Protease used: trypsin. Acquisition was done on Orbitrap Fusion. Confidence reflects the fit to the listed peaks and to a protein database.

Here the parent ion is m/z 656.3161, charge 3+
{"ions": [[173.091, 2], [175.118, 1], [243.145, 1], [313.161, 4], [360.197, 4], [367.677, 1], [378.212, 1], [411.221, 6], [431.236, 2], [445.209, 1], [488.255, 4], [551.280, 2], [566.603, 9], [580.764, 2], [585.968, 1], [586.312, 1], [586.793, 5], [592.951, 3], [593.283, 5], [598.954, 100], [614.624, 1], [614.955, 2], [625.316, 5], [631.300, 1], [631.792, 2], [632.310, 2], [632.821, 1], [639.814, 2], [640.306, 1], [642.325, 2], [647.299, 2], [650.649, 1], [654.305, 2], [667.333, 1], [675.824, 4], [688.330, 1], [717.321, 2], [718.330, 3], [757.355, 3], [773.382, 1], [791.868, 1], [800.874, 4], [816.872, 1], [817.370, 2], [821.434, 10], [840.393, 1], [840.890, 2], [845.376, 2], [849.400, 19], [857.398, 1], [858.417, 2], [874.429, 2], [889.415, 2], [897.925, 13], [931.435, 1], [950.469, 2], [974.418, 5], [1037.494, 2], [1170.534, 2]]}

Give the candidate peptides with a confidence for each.
TAPPSYSGQQEPVHQGAGR
Certainty: very strong, 99%

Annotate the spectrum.
175.118: y1
360.197: y4
488.255: y5
625.316: y6
313.161: y6++
821.434: y8
411.221: y8++
950.469: y9
632.310: y12++
675.824: y13++
757.355: y14++
800.874: y15++
849.400: y16++
566.603: y16+++
897.925: y17++
598.954: y17+++
173.091: b2
791.868: y15-H2O++
840.393: y16-H2O++
840.890: y16-NH3++
445.209: PPSY internal